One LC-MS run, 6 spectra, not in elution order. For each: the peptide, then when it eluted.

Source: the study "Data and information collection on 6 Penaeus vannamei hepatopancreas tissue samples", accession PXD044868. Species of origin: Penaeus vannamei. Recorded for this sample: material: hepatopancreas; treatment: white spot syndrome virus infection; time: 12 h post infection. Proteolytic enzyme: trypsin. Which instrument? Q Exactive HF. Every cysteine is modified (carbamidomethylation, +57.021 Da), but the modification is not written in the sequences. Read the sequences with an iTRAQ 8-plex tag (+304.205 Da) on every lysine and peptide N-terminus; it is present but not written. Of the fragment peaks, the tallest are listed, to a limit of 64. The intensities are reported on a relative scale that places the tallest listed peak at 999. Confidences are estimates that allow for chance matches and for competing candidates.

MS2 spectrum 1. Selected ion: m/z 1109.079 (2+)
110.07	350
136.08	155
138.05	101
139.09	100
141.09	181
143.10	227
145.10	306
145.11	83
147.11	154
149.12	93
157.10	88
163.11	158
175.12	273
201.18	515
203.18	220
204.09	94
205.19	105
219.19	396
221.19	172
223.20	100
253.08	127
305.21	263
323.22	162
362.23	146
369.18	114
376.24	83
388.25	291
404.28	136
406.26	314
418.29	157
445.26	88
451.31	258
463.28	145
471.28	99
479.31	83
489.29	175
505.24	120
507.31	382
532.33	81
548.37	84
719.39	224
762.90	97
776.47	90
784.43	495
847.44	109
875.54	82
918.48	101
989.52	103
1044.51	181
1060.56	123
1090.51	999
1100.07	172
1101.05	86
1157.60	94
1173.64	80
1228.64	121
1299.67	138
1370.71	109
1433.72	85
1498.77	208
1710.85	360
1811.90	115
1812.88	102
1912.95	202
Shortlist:
1. TTPDQAAAIMEPLGEVNR (near certain)
Annotation: 784.43: y7 | 507.31: b2 | 1710.85: y16 | 406.26: b1 | 175.12: y1 | 719.39: b4 | 1498.77: y14 | 1044.51: y9 | 489.29: b2-H2O | 1100.07: p-H2O^2 | 1299.67: y12 | 1060.56: b8 | 1228.64: y11 | 1811.90: y17 | 1370.71: y13 | 847.44: b5 | 989.52: b7 | 1812.88: b15-NH3 | 918.48: b6 | 1157.60: y10 | 1433.72: b11 | 479.31: a2 | 1173.64: b9
Retention time: 44.7 min

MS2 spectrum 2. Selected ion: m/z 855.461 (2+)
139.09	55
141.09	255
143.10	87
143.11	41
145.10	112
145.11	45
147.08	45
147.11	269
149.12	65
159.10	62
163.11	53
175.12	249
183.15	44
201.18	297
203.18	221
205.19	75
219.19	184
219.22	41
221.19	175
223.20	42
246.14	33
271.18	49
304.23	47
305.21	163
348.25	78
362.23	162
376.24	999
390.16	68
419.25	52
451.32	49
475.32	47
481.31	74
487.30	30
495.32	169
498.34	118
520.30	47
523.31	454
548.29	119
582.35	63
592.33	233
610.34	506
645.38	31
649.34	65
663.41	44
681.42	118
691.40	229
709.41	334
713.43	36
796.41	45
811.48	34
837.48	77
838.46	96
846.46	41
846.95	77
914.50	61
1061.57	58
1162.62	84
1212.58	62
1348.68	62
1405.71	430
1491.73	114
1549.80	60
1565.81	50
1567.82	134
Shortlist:
1. GGETFSNSQPIIR (near certain)
Annotation: 1405.71: b11-NH3 | 175.12: y1 | 362.23: b1 | 548.29: b3 | 498.34: y4 | 1162.62: y10 | 846.95: p-NH3^2 | 481.31: y4-NH3 | 649.34: b4 | 1348.68: y12 | 1212.58: b9 | 914.50: y8 | 1061.57: y9 | 419.25: b2 | 271.18: y2-NH3 | 520.30: a3 | 796.41: b5 | 846.46: p-H2O^2 | 713.43: y6
Retention time: 32.6 min

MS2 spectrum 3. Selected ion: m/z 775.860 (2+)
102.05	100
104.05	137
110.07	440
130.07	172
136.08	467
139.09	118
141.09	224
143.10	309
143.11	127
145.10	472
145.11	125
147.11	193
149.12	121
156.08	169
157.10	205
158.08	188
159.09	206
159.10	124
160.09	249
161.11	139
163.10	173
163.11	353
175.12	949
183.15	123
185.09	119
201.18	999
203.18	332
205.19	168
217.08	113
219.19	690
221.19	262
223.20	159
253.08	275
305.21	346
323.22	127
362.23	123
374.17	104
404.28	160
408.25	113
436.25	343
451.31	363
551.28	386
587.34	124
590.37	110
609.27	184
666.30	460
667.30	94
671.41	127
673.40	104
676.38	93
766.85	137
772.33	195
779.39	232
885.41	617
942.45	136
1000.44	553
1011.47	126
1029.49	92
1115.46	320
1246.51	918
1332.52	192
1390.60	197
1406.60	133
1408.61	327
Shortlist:
1. MDDLYSMSER (near certain)
Annotation: 175.12: y1 | 885.41: y7 | 1000.44: y8 | 136.08: Y immonium | 666.30: b3 | 551.28: b2 | 436.25: b1 | 1115.46: y9 | 779.39: b4 | 772.33: y6 | 609.27: y5 | 766.85: p-H2O^2 | 104.05: M immonium | 942.45: b5 | 1011.47: b6-H2O | 408.25: a1 | 374.17: y3-NH3 | 102.05: E immonium | 1029.49: b6
Retention time: 42.1 min

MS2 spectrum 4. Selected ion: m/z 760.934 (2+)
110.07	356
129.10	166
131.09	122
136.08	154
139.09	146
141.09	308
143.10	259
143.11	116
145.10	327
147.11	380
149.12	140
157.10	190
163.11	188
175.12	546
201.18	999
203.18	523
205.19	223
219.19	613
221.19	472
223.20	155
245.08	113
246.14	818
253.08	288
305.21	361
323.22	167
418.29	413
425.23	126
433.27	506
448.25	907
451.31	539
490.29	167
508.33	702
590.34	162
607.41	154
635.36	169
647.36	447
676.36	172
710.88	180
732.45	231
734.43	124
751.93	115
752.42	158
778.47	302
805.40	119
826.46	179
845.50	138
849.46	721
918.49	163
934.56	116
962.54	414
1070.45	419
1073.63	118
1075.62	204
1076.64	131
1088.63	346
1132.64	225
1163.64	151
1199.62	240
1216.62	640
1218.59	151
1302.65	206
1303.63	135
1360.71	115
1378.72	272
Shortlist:
1. QGLLELDSSVR (near certain)
Annotation: 448.25: y4 | 175.12: y1 | 433.27: b1 | 676.36: y6 | 490.29: b2 | 918.49: y8 | 752.42: p-NH3^2 | 845.50: b5 | 805.40: y7 | 751.93: p-H2O^2
Retention time: 42.6 min

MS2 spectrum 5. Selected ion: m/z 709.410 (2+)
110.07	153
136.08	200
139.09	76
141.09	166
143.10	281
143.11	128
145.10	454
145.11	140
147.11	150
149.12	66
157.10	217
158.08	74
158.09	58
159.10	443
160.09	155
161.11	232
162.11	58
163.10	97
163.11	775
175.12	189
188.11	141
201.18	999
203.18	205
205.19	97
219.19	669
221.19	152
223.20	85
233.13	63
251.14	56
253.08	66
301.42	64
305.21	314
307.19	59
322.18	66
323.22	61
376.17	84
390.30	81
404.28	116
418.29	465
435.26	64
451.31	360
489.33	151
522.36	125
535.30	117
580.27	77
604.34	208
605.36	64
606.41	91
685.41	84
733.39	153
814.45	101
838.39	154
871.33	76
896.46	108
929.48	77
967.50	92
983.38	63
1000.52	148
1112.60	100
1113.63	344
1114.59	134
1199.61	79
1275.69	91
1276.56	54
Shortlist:
1. LADEYAK (near certain)
Annotation: 418.29: b1 | 451.31: y1 | 305.21: whole tag | 136.08: Y immonium | 733.39: b4 | 489.33: b2 | 1000.52: y6 | 522.36: y2 | 896.46: b5 | 814.45: y4 | 967.50: b6 | 685.41: y3 | 390.30: a1 | 929.48: y5
Retention time: 30.4 min

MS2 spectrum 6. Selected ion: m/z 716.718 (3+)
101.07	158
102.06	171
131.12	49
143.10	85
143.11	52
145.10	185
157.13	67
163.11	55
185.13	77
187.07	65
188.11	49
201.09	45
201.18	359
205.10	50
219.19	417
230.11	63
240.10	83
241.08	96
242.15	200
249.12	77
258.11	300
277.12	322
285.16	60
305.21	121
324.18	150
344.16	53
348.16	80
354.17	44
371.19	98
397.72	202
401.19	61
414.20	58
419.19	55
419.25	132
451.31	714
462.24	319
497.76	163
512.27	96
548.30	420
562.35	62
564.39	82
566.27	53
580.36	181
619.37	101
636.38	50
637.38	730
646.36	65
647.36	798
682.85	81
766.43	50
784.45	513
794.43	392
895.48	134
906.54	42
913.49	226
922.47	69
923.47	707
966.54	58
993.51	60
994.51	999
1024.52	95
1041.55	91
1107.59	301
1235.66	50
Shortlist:
1. NEVFEALQEFGEK (near certain)
Annotation: 994.51: b6 | 647.36: b3 | 637.38: y3 | 451.31: y1 | 923.47: b5 | 784.45: y4 | 548.30: b2 | 794.43: b4 | 277.12: FE internal | 1107.59: b7 | 258.11: QE internal | 913.49: y5 | 242.15: LQ internal | 580.36: y2 | 102.06: E immonium | 101.07: Q immonium | 895.48: y5-H2O | 419.25: b1 | 305.21: whole tag | 619.37: a3 | 371.19: LQE internal | 512.27: y6-H2O^2 | 1024.52: y6-NH3 | 1041.55: y6 | 240.10: QE-H2O internal | 348.16: FEA internal | 249.12: FE-CO internal | 185.13: AL internal | 157.13: AL-CO internal | 187.07: GE internal | 230.11: QE-CO internal | 562.35: y2-H2O | 205.10: FG internal | 766.43: y4-H2O | 1235.66: b8 | 201.09: EA internal
Retention time: 54.2 min